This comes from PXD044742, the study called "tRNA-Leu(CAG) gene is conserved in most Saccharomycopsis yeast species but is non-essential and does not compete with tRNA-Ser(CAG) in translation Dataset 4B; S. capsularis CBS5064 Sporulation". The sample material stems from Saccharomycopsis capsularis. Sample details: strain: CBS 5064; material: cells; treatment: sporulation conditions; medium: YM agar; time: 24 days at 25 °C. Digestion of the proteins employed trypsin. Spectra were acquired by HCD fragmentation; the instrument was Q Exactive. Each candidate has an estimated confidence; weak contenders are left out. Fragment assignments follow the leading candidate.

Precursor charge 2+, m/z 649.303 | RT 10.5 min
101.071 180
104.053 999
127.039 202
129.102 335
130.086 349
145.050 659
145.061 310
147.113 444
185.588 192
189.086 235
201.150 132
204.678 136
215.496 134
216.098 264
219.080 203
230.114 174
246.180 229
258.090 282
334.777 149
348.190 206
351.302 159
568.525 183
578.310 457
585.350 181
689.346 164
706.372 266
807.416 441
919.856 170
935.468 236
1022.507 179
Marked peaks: y1 +K 147.113; y2 +V 246.180; y6 578.310; y7 +Q 706.372; y8 +T 807.416; y9 +Q 935.468; y10 +S 1022.507; b2 +GS 145.061; y1-H2O 129.102; y1-NH3 130.086; y7-NH3 689.346; b3-H2O 258.090; int. ST 189.086; int. SQ 216.098; int. SM 219.080; int. QT 230.114; immonium Q 101.071; immonium M 104.053
Peptide matches:
- GSMSQTQSGSTVK: high, 99%
Chemical formula: C50H88N16O22S
Bond coverage: 8 of 12
Protein match: Protease 1 (P15636)
Position in protein: 299-311
Stretches of unproven order: G1-S2, S8-T11